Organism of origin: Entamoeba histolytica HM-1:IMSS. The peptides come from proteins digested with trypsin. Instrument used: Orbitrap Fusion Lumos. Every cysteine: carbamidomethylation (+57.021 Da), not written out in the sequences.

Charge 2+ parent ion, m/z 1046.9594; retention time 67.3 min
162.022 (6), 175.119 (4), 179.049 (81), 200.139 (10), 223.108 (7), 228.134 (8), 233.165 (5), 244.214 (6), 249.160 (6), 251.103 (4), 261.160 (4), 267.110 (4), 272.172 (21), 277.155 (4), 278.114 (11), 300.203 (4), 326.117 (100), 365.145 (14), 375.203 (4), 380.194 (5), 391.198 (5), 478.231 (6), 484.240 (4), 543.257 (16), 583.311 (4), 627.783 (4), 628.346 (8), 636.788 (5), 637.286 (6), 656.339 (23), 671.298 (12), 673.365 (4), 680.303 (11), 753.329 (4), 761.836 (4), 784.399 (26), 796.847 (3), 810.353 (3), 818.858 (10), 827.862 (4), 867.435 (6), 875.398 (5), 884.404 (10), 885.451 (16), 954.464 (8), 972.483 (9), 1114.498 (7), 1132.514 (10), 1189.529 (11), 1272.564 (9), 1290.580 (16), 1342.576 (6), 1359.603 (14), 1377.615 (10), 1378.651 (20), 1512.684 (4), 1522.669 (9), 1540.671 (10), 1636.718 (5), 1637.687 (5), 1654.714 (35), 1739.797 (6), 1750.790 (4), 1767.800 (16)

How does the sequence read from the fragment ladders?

The precursor appears at m/z 1046.9594 with charge 2+; its neutral mass is 2091.904 Da.

b ladder from the N-terminus, baseline proton = 1.007:
b2 277.155: +276.148 = tentatively L/I + Y, order unknown
b4 543.257: +266.102 = tentatively E + H, order unknown
b5 656.339: +113.082 = L/I
b6 784.399: +128.060 = Q
b7 885.451: +101.052 = T
b8 972.483: +87.032 = S
b9 1132.514: +160.031 = C(+57.02)
b10 1189.529: +57.015 = G
b11 1290.580: +101.051 = T
b12 1377.615: +87.035 = S
b13 1540.671: +163.056 = Y
b14 1654.714: +114.043 = N
b15 1767.800: +113.086 = L/I
From the final b ion to the whole peptide (MH+ minus water): 307.10 = tentatively C(+57.02) + F, order unknown

That gives [gap 276.148][gap 266.102]LQTSCGTSYNL[gap 307.10]; these steps do not settle the rest. Mass does not tell L from I, so L stands for either.

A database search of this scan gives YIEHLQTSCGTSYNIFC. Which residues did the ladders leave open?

276.148 Da is YI, whose residues add up to 276.147.
266.102 Da is EH, whose residues add up to 266.102.
307.10 Da is FC(+57.02), whose residues add up to 307.099.
The peptide's calculated mass is 2091.903 Da.

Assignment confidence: very strong, 99%
Fragment assignments:
y1 179.05
y2 326.12
b2 277.16
b4 543.26
b5 656.34
b6 784.40
b7 885.45
b8 972.48
b9 1132.51
b10 1189.53
b11 1290.58
b12 1377.62
b13 1540.67
b14 1654.71
b14++ 827.86
b15 1767.80
b15++ 884.40
b7-H2O 867.44
b8-H2O 954.46
b8-NH3++ 478.23
b9-H2O 1114.50
b11-H2O 1272.56
b11-H2O++ 636.79
b11-NH3++ 637.29
b12-H2O 1359.60
b12-H2O++ 680.30
b13-H2O 1522.67
b13-H2O++ 761.84
b14-H2O 1636.72
b14-NH3 1637.69
b14-H2O++ 818.86
b15-H2O++ 875.40
a2 249.16
a5 628.35
a13 1512.68
a15 1739.80
int NI-CO 200.14
int SY-CO 223.11
int NI 228.13
int IF-CO 233.17
int SY 251.10
int IF 261.16
int EH 267.11
int YN 278.11
int SYN 365.15
int NIF 375.20
int IEH 380.19
int YNI 391.20